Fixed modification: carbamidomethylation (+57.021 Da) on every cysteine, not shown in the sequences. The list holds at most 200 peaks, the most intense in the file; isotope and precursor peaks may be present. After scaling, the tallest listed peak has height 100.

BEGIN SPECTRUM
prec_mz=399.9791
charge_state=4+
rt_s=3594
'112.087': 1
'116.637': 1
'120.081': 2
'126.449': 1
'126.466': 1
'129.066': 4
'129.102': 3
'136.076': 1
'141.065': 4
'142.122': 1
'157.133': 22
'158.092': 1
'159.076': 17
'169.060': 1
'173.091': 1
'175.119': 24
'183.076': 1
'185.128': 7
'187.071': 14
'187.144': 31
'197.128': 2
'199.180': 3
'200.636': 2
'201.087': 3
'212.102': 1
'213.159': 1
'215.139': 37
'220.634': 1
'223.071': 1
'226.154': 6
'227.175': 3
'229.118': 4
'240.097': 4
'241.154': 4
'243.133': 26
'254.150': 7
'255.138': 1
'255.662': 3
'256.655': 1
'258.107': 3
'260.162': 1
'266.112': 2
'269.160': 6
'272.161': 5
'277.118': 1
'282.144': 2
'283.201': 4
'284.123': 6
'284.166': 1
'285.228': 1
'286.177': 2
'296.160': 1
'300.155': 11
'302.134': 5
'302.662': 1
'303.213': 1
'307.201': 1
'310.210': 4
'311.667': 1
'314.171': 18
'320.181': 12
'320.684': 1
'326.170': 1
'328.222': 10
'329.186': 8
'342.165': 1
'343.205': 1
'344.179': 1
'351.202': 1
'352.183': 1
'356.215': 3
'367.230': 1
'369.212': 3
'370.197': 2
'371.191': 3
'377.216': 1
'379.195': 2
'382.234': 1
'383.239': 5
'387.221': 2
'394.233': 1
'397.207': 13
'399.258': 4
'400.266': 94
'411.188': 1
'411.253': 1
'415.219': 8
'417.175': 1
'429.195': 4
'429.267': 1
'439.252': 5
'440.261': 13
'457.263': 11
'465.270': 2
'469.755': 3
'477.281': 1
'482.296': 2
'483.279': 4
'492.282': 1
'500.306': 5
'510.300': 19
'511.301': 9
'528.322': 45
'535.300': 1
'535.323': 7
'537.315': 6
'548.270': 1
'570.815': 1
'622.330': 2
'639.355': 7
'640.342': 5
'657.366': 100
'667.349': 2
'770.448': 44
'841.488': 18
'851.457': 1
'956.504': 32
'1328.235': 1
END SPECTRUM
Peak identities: 175.119 -> y(1), 303.213 -> y(2), 200.636 -> y(3)++, 528.322 -> y(4), 657.366 -> y(5), 329.186 -> y(5)++, 770.448 -> y(6), 841.488 -> y(7), 956.504 -> y(8), 535.300 -> y(9)++, 570.815 -> y(10)++, 215.139 -> b(2), 328.222 -> b(3), 457.263 -> b(4), 158.092 -> y(1)-NH3, 383.239 -> y(3)-NH3, 639.355 -> y(5)-H2O, 640.342 -> y(5)-NH3, 320.181 -> y(5)-H2O++, 377.216 -> y(6)-NH3++, 469.755 -> y(8)-H2O++, 197.128 -> b(2)-H2O, 310.210 -> b(3)-H2O, 439.252 -> b(4)-H2O, 187.144 -> a(2), 429.267 -> a(4), 157.133 -> int. AI-CO, 159.076 -> int. DA-CO, 173.091 -> int. EA-CO, 183.076 -> int. EA-H2O, 185.128 -> int. AI, 187.071 -> int. DA, 199.180 -> int. LL-CO, 201.087 -> int. EA, 226.154 -> int. PK, 227.175 -> int. LL, 229.118 -> int. ID, 240.097 -> int. EQ-H2O, 243.133 -> int. LE, 258.107 -> int. EQ, 296.160 -> int. LEA-H2O, 300.155 -> int. AID, 314.171 -> int. LEA, 356.215 -> int. LLE, 371.191 -> int. IEQ, 429.195 -> int. EAID, 112.087 -> imm. R-NH3, 320.684 -> y(5)-H2O++ 13C
Putative peptide: TLLEAIDAIEQPKR - high, 99%
Calculated mass: 1595.8883 Da
Precursor error: -0.6 ppm
Explained intensity: 67%
Cleavages seen: 12 of 13
Source protein: Elongation factor 1-alpha (TEF, Q09069)
Protein positions: 226-239
Taxon: Sordaria macrospora
Neutral mass: 1595.887 Da

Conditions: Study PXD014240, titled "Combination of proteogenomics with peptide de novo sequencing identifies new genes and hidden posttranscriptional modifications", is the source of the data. The sample comes from Sordaria macrospora. The sample: strain: R19027 (wild type); genotype: wild type; genome: PRJNA391581; material: mycelium; time: 7 days; medium: BMM liquid medium; method: trypsin digestion, pH 8. Digestion enzyme: trypsin.